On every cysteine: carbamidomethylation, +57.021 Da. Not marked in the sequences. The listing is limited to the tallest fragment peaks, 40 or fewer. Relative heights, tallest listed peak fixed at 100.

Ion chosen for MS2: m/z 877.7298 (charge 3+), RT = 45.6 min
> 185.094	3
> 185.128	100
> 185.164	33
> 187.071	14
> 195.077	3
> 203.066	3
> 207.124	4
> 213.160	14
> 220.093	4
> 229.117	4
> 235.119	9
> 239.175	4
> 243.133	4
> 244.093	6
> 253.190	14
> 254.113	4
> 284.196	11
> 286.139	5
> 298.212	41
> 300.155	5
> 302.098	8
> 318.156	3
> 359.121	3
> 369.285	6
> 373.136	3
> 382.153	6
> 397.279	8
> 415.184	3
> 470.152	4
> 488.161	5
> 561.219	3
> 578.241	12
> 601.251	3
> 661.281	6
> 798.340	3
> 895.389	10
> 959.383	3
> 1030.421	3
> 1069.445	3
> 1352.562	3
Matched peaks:
  220.093 y2 +NS
  1030.421 y10
  185.128 b2 +IA
  298.212 b3 +L
  397.279 b4 +V
  203.066 y2-NH3
  369.285 a4
  185.164 internal-LV-CO
  187.071 internal-GE
  207.124 internal-PH-CO
  213.160 internal-LV
  229.117 internal-ID
  235.119 internal-PH
  243.133 internal-EL
  244.093 internal-GEG
  284.196 internal-ALV
  286.139 internal-IDG
  300.155 internal-GEL
  302.098 internal-DGE
  359.121 internal-DGEG
  373.136 internal-GEGE
  415.184 internal-IDGE
Possible sequences:
  IALVIDGEGELEMACPHMPSSSSNS (60%)

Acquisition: Protein digestion was performed with trypsin. Peptide fragmentation: HCD.